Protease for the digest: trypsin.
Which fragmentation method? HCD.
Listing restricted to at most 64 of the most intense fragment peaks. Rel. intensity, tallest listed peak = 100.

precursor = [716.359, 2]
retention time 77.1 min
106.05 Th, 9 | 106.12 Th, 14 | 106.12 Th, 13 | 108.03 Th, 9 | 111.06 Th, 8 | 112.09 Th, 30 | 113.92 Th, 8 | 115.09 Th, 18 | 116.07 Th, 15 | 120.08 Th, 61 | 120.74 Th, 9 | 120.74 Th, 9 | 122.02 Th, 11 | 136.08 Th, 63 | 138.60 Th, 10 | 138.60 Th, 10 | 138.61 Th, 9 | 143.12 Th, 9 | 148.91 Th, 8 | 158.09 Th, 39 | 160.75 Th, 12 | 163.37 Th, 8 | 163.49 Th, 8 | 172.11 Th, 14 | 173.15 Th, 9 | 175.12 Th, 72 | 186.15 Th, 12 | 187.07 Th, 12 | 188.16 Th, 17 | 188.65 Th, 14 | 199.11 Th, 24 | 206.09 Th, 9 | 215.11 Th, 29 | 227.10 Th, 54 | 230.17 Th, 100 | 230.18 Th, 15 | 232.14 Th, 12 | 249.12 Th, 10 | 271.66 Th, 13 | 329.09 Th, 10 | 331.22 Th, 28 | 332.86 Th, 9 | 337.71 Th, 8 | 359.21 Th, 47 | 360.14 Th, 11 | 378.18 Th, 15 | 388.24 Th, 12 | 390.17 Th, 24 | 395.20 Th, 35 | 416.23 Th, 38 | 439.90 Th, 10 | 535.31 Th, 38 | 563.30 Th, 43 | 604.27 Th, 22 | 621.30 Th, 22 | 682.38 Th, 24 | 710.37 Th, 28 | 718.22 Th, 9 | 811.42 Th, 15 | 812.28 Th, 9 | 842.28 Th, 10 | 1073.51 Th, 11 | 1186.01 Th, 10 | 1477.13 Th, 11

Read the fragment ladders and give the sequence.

The precursor sits at m/z 716.359 with charge 2+, so the neutral mass is 1430.703 Da.

y-ion ladder, read starting at the C-terminus, from H2O plus a proton (19.018):
y1 175.12: +156.10 = R
y2 232.14: +57.02 = G
y3 395.20: +163.06 = Y
y5 621.30: +226.10 = possibly E + P
y ion 1073.51: +452.21 = an unread stretch
MH+ - last y ion: 358.20 = E with the terminal +229.16

b series | from N-terminus | start H+ (1.007):
b1 359.21: +358.20 = E with the terminal +229.16
b2 416.23: +57.02 = G
b3 563.30: +147.07 = F
b4 710.37: +147.07 = F
b5 811.42: +101.05 = T

What the steps support is [+229.1629]-EGFFT[226.10]YGR; they leave the rest open.

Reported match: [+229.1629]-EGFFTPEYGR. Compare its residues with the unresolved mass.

PE weighs 226.095, for the gap of 226.10.
The whole peptide comes to 1430.703 Da, against 1430.703 measured.

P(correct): 0.99
What each peak is: 230.17 (intact tag); 175.12 (y1+); 136.08 (Y immonium); 120.08 (F immonium); 227.10 (internal-PE); 359.21 (b1+); 563.30 (b3+); 158.09 (y1-NH3+); 535.31 (a3+); 416.23 (b2+); 395.20 (y3+); 112.09 (R-NH3 immonium); 215.11 (y2-NH3+); 710.37 (b4+); 331.22 (a1+); 199.11 (internal-TP); 682.38 (a4+); 390.17 (internal-PEY); 604.27 (y5-NH3+); 621.30 (y5+); 378.18 (y3-NH3+); 811.42 (b5+); 388.24 (a2+); 232.14 (y2+); 1073.51 (y9+); 249.12 (internal-FT)